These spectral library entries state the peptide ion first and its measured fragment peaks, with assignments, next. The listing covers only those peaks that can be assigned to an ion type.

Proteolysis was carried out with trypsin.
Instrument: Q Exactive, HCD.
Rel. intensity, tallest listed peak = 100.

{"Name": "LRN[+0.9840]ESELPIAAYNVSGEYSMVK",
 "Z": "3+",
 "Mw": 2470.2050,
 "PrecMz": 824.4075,
 "msms": {"183.148": [13, "LP-CO internal"],"211.143": [9, "LP internal"],"246.180": [6, "y2"],"278.112": [15, "YN internal"],"282.180": [14, "PIA internal"],"349.149": [6, "AYN internal"],"353.216": [7, "PIAA internal"],"422.212": [7, "b7++"],"464.253": [9, "y4"],"470.738": [37, "b8++"],"527.281": [12, "b9++"],"562.798": [28, "b10++"],"598.317": [29, "b11++"],"627.315": [12, "y5"],"630.324": [6, "PIAAYN internal"],"679.848": [5, "b12++"],"730.332": [24, "b6"],"786.403": [18, "b14++"],"813.377": [39, "y7"],"843.417": [82, "b7"],"900.408": [100, "y8"],"999.476": [31, "y9"],"1025.562": [6, "a9"],"1053.552": [28, "b9"],"1113.520": [44, "y10"],"1124.595": [24, "b10"],"1195.625": [45, "b11"],"1259.559": [7, "y11-NH3"],"1276.582": [26, "y11"],"1347.619": [15, "y12"],"1358.692": [9, "b12"],"1418.653": [12, "y13"]}}
Est. probability: 85%

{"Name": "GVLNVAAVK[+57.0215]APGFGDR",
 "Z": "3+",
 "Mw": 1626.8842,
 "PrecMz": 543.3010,
 "msms": {"120.080": [21, "imm F"],"129.102": [87, "a2"],"157.096": [38, "b2"],"175.118": [36, "y1"],"452.732": [19, "y8++"],"502.268": [24, "y9++"],"537.785": [37, "y10++"],"573.304": [77, "y11++"],"622.835": [33, "y12++"],"648.306": [100, "y6"],"679.858": [26, "y13++"],"680.360": [30, "y13++ iso1"],"719.343": [69, "y7"],"736.399": [20, "y14++"],"904.457": [51, "y8"]}}
Est. probability: 90%

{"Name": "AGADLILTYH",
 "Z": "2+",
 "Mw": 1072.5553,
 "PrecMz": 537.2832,
 "msms": {"86.097": [100, "imm L/I"],"101.071": [18, "a2"],"110.071": [14, "imm H"],"129.065": [38, "b2"],"136.075": [23, "imm Y"],"156.076": [64, "y1"],"187.071": [10, "AD internal"],"200.102": [21, "b3"],"201.122": [29, "DL-CO internal"],"229.117": [12, "DL internal"],"244.092": [14, "GAD internal"],"315.129": [31, "b4"],"319.138": [30, "y2"],"357.175": [9, "GADL internal"],"400.218": [14, "a5"],"420.185": [28, "y3"],"428.212": [18, "b5"],"533.269": [48, "y4"],"646.353": [39, "y5"],"759.434": [14, "y6"],"874.464": [14, "y7"]}}
Est. probability: 99%